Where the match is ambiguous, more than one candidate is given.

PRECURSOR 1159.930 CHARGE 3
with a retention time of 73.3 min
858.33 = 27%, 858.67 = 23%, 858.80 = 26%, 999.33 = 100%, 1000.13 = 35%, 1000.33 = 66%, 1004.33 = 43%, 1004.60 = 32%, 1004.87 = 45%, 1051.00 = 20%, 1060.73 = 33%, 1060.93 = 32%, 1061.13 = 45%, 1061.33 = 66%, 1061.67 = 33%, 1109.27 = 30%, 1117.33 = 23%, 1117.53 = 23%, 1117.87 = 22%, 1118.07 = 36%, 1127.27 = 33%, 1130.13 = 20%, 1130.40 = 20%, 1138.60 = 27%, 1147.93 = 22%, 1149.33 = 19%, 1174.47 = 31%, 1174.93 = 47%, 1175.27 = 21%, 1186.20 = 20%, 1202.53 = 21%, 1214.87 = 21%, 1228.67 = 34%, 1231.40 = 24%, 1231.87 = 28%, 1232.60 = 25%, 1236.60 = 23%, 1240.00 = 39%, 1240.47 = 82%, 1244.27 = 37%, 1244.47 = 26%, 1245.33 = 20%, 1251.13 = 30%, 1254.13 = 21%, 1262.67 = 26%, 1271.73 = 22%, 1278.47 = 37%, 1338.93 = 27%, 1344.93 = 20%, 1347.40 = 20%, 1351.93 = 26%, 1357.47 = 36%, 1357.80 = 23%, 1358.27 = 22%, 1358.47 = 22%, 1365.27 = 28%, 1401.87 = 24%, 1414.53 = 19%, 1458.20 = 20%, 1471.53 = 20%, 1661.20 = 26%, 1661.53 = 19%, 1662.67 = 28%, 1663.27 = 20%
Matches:
* (+304.21)-FNK(+304.21)EQQNAFYEILNMPNLNEEQR, highly likely
Bond coverage: 6 of 22
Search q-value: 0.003
Species: Staphylococcus aureus
Precursor neutral mass: 3476.768 Da
Assignments: 858.33 is b(9)++, 999.33 is y(8)+, 1004.87 is b(11)++, 1061.33 is b(12)++, 1118.07 is b(13)++, 1130.13 is y(9)+, 1174.93 is b(14)++, 1240.00 is b(15)++, 1244.27 is y(10)+, 1357.47 is y(11)+

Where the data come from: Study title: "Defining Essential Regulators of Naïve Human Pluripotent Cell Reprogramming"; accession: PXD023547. Sample from Homo sapiens. The peptides result from digestion with trypsin. MS2 spectra: CID, acquired on Orbitrap Fusion Lumos. Low-resolution MS/MS; allow 0.5 m/z on fragment masses.